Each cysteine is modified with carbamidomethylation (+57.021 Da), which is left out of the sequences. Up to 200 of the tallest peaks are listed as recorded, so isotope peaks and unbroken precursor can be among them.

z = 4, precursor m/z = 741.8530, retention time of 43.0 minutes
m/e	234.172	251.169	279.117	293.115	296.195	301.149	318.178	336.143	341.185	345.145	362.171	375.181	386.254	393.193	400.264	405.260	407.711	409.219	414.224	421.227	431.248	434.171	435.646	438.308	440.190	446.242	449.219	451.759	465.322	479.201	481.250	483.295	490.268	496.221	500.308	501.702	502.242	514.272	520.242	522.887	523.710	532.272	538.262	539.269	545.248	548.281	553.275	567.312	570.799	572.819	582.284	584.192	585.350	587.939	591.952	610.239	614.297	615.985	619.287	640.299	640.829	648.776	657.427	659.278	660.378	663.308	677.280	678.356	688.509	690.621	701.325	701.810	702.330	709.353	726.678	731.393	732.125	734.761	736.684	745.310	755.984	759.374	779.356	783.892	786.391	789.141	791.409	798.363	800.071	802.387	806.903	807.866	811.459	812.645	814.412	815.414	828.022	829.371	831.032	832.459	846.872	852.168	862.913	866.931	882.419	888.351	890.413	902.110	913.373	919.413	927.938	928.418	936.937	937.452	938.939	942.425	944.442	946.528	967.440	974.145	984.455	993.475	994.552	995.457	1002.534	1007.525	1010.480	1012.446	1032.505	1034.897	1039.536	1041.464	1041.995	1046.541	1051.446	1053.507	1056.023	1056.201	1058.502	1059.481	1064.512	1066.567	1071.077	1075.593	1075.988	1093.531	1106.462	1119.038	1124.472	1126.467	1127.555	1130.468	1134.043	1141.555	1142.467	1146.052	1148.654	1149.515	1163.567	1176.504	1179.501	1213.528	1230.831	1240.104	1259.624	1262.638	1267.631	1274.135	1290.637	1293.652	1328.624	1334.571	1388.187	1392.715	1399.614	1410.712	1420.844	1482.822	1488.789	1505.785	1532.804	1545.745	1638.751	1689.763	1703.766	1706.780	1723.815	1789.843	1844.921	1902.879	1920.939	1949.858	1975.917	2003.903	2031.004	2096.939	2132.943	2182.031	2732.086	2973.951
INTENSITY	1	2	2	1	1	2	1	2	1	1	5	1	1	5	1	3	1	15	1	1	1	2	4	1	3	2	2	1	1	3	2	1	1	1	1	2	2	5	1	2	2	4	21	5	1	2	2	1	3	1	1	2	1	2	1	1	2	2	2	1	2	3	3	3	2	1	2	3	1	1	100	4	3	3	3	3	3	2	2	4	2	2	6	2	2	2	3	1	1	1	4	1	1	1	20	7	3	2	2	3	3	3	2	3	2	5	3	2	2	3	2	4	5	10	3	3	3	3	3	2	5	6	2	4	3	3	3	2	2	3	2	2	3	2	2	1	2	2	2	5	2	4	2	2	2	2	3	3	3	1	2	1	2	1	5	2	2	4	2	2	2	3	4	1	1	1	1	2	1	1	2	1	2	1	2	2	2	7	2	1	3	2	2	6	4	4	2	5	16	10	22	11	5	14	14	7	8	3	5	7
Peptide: DVCK(hex)NYAEAKDVFLGMFLYEYAR
P(correct): 0.35
Also possible: something else, 0.65
Precursor neutral mass: 2963.383 Da
Peak labels:
362.171 internal-DVF
407.711 y6 2+
409.219 y3
449.219 internal-FLGM
490.268 internal-KDVF
538.262 y4
539.269 y4 iso1
701.325 y5
702.330 y5 iso1
814.412 y6
815.414 y6 iso1
927.938 b15-H2O 2+
928.418 b15-NH3 2+
936.937 b15 2+
944.442 y7-NH3
1075.988 b17 2+
1093.531 y18 2+
1141.555 y19-H2O 2+
1142.467 b8
1975.917 a16
2003.903 b16

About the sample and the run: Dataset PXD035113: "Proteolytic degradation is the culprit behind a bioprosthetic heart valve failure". The sample material stems from Homo sapiens. For digestion, trypsin was used. Instrument used: maXis.